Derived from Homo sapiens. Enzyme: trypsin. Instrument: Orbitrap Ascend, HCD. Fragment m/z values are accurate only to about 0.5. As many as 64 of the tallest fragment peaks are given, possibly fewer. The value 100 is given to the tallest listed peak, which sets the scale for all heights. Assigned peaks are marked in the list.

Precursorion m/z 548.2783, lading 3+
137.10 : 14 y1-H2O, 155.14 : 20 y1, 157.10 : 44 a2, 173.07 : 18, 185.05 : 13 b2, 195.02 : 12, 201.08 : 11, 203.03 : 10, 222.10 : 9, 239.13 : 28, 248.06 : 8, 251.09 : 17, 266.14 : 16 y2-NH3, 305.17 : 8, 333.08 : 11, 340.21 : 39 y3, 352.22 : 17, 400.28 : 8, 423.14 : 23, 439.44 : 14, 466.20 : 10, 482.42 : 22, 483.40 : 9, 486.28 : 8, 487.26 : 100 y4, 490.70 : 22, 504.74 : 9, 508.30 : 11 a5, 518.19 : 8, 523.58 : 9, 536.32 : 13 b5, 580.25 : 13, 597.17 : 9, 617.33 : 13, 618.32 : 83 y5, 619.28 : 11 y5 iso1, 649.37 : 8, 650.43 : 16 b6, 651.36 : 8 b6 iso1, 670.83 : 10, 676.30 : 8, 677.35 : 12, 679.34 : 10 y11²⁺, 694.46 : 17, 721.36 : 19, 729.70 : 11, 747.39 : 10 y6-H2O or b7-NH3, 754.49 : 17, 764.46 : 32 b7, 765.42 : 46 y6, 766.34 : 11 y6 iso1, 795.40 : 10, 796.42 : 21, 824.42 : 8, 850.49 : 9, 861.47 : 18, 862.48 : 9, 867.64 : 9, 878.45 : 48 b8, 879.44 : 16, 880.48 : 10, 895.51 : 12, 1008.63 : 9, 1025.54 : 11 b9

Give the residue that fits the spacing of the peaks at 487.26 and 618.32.
Here the gap is 131.06, a match for methionine (M) with its residue mass of 131.04.

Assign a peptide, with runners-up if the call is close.
* AITHLNNNFMFGQK(+8) 99%

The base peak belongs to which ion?
The ion observed at m/z 487.26 is y4. It represents the last 4 residues (FGQK), charge 1+.

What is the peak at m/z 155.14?
Identity of m/z 155.14: y1 - the last residue (K), charge 1+.